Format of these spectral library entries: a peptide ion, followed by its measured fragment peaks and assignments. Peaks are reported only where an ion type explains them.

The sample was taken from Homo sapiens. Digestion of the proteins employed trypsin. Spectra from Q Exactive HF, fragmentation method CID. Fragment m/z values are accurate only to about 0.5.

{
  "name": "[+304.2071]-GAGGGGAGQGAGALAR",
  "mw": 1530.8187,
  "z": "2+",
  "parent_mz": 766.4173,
  "peak_list": [[362.14, 27, "b1"], [405.33, 19, "a2"], [433.21, 38, "b2"], [490.32, 19, "b3"], [547.29, 26, "b4"], [615.20, 16, "y7"], [661.44, 18, "b6"], [704.56, 18, "a7"], [714.29, 32, "b7-H2O"], [732.33, 35, "b7"], [743.51, 33, "y8"], [757.51, 100, "prec-H2O 2+"], [800.31, 25, "y9"], [917.57, 21, "b9"], [985.42, 19, "y12"], [1042.55, 28, "y13"], [1045.56, 17, "b11"], [1099.55, 76, "y14"], [1170.63, 45, "y15"], [1173.48, 28, "b13"], [1286.67, 28, "b14"], [1357.65, 34, "b15"]]
}
Estimated probability: 0.99

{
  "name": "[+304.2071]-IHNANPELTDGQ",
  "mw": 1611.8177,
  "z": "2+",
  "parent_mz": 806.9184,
  "peak_list": [[418.28, 10, "b1"], [420.17, 9, "y4"], [533.28, 11, "y5"], [540.85, 28, "b7 2+"], [555.33, 10, "b2"], [597.45, 27, "b8 2+"], [638.95, 31, "b9-H2O 2+"], [647.88, 10, "b9 2+"], [669.51, 11, "b3"], [670.56, 4, "b3 iso1"], [705.50, 80, "b10 2+"], [733.90, 38, "b11 2+"], [740.48, 25, "b4"], [759.32, 59, "y7"], [760.28, 11, "y7 iso1"], [798.15, 58, "prec-H2O 2+"], [854.50, 100, "b5"], [873.34, 8, "y8"], [1080.59, 22, "b7"], [1081.67, 5, "b7 iso1"], [1193.64, 32, "b8"], [1194.62, 6, "b8 iso1"], [1195.54, 6, "y11"]]
}
Estimated probability: 0.99

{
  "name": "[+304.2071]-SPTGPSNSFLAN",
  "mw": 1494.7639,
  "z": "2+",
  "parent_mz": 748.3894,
  "peak_list": [[317.19, 13, "y3"], [392.26, 100, "b1"], [464.31, 13, "y4"], [551.26, 14, "y5"], [572.38, 9, "b3-H2O"], [590.38, 92, "b3"], [591.45, 5, "b3 iso1"], [629.48, 11, "b4-H2O"], [647.48, 46, "b4"], [665.38, 10, "y6"], [716.47, 9, "a5"], [739.53, 45, "prec-H2O 2+"], [849.34, 15, "y8"], [906.44, 32, "y9"], [945.51, 28, "b7"], [946.49, 7, "b7 iso1"], [1032.53, 26, "b8"], [1104.51, 69, "y11"], [1105.45, 17, "y11 iso1"], [1179.55, 47, "b9"], [1180.61, 11, "b9 iso1"], [1292.67, 36, "b10"], [1293.71, 7, "b10 iso1"]]
}
Estimated probability: 0.99

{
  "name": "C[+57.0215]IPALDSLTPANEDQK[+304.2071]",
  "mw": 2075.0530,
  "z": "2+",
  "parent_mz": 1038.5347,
  "peak_list": [[451.31, 3, "y1"], [555.24, 4, "b5"], [579.39, 6, "y2"], [670.33, 2, "b6"], [694.40, 3, "y3"], [757.34, 3, "b7"], [823.47, 5, "y4"], [824.36, 2, "y4 iso1"], [852.47, 3, "b8-H2O"], [870.45, 11, "b8"], [871.43, 2, "b8 iso1"], [893.14, 12, "y14-H2O 2+"], [902.17, 81, "y14 2+"], [937.49, 5, "y5"], [943.44, 2, "a9"], [953.46, 11, "b9-H2O"], [954.44, 6, "b9-H2O iso1"], [971.43, 34, "b9"], [972.47, 8, "b9 iso1"], [1008.49, 2, "y6"], [1029.65, 4, "prec-H2O 2+"], [1105.60, 100, "y7"], [1106.64, 21, "y7 iso1"], [1206.62, 35, "y8"], [1207.59, 8, "y8 iso1"], [1319.68, 3, "y9"], [1406.74, 9, "y10"], [1407.78, 2, "y10 iso1"], [1497.65, 2, "b14"], [1521.75, 6, "y11"], [1522.77, 3, "y11 iso1"], [1625.75, 2, "b15"], [1634.92, 2, "y12"]]
}
Estimated probability: 0.99